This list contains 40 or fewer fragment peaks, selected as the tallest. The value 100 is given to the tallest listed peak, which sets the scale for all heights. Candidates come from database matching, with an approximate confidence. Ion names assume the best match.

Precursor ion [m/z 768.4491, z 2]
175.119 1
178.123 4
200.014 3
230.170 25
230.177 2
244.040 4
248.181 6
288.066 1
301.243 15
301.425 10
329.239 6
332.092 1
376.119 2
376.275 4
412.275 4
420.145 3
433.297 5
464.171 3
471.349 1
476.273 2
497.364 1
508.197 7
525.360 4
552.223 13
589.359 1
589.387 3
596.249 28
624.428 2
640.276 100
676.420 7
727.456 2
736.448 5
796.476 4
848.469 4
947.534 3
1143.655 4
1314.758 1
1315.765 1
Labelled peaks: 376.28 y1; 433.30 y2; 589.39 y4; 676.42 y5; 848.47 y7; 947.53 y8; 329.24 b1; 476.27 b2; 589.36 b3; 1143.66 y10-CH4SO; 412.28 b2-CH4SO; 525.36 b3-CH4SO; 624.43 b4-CH4SO; 796.48 b6-CH4SO; 301.24 a1; 736.45 precursor-CH4SO++; 230.17 intact tag
Putative peptide: [TMT6plex]-VM[Oxidation]LVGDSGVGK[TMT6plex]
Conf.: very high, 99%
Runners-up: none
Molecular formula: C61[13C]8H120N14[15N]2O20S; Theoretical neutral mass: 1534.8795 Da; Intensity explained: 34%; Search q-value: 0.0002; Source protein: Ras-related protein Rab-26 (Rab26, Q504M8); Position in protein: 70-80; Precursor neutral mass: 1534.884 Da

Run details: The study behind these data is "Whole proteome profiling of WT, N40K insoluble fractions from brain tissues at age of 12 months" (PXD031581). Organism: Mus musculus. Experimental condition: run type: fraction series; material: hippocampus; time: 12 months of age; extract: RIPA-insoluble fraction (8 M urea, 2% SDS); tmt mix: wild type and N40K transgenic; fraction: 25. Proteins were cut into peptides with trypsin. Fragmentation: HCD; instrument: Q Exactive HF.